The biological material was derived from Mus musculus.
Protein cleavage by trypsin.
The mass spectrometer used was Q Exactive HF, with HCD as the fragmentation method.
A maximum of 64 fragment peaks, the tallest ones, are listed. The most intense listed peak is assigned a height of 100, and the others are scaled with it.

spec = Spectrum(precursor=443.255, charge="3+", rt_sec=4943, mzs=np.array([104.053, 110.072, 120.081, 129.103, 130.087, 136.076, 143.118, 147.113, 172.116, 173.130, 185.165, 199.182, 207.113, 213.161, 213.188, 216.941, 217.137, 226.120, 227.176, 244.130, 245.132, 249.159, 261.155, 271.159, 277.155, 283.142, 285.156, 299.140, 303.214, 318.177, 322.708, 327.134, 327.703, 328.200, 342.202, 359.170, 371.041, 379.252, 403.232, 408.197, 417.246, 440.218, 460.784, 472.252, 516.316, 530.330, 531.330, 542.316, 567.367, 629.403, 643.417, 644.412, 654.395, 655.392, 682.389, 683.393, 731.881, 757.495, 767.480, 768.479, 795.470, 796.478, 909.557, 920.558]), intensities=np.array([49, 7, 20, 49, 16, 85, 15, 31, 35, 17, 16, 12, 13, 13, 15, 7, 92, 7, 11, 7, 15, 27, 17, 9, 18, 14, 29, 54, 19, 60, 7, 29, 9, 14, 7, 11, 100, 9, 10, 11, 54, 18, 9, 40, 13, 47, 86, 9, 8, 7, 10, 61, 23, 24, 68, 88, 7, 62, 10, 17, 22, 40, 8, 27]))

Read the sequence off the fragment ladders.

The neutral mass is 1326.743 Da for the 3+ precursor at m/z 443.255.

With water plus a proton (19.018) as the starting point, the y ladder from the C-terminus reads:
y1 147.113: +128.095 = K
y2 303.214: +156.101 = R
y4 531.330: +228.116 = possibly D + L/I, or E + V
y5 644.412: +113.082 = L/I
y6 757.495: +113.083 = L/I
y7 920.558: +163.063 = Y
The gap from the last y ion to the whole peptide (MH+) is 407.19, which corresponds to residues left unassigned

b ions: N-terminus first, starting mass one proton (1.007):
b2 245.132: +244.125 = possibly F + P, or L/I + M
b3 408.197: +163.065 = Y

The steps fix (244.125 Da)YYLL(228.116 Da)RK, where a mass stands for residues that they leave open. Leu and Ile weigh the same, so both are written L.

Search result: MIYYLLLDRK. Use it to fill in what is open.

Gap 244.125 -> MI (244.125)
Gap 228.116 -> LD (228.111)
The whole peptide comes to 1326.737 Da, against 1326.743 measured.

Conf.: very strong
Matched peaks: 104.053 Imm-M, 129.103 y1-H2O+, 130.087 y1-NH3+, 136.076 Imm-Y, 147.113 y1+, 217.137 a2+, 245.132 b2+, 303.214 y2+, 322.708 y5++, 342.202 internal-LLD, 379.252 y6++, 408.197 b3+, 440.218 internal-IYY, 460.784 y7++, 531.330 y4+, 542.316 y8++, 644.412 y5+, 757.495 y6+, 920.558 y7+